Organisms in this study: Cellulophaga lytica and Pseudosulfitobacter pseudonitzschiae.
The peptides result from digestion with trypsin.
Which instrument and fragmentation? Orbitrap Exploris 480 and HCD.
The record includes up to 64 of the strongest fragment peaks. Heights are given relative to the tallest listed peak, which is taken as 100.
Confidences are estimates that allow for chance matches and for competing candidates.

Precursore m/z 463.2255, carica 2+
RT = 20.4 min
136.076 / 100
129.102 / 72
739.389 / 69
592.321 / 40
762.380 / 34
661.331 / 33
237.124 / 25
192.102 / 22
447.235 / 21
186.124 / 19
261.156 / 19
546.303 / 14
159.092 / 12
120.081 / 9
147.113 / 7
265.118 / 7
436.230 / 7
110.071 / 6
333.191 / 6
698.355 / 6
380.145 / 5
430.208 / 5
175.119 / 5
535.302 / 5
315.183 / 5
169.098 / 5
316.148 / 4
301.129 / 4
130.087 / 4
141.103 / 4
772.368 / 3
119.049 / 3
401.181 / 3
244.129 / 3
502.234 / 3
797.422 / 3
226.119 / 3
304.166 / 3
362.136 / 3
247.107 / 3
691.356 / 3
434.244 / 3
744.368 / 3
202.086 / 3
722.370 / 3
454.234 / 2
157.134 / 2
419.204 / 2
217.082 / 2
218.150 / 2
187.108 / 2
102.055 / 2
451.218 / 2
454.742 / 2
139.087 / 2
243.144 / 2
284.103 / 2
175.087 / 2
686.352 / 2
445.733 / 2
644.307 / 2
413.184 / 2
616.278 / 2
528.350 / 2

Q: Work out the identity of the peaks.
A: 136.08 -> imm Y | 129.10 -> y1-H2O | 762.38 -> y6 | 661.33 -> y5 | 237.12 -> a2 | 447.24 -> y3 | 261.16 -> y2 | 546.30 -> y4 | 159.09 -> imm W | 147.11 -> y1 | 265.12 -> b2 | 380.15 -> b3 | 430.21 -> y3-NH3 | 316.15 -> internal TDV | 301.13 -> internal WN | 130.09 -> y1-NH3 | 401.18 -> internal DVW | 244.13 -> y2-NH3 | 362.14 -> b3-H2O | 247.11 -> b2-H2O | 744.37 -> y6-H2O | 217.08 -> internal TD | 243.14 -> y2-H2O | 644.31 -> y5-NH3

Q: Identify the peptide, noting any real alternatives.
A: YTDVWNK
Chance of being right: 99%

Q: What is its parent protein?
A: Isoleucine--tRNA ligase (ileS, F0REU4, Cellulophaga lytica), residues 127 to 133.

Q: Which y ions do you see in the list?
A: y1, y2, y3, y4, y5 and y6.

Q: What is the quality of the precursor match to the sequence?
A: The calculated m/z is 463.2243, so the error is +2.5 ppm.

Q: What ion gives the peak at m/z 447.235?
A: m/z 447.235: y3, the last 3 residues (WNK), charge 1+.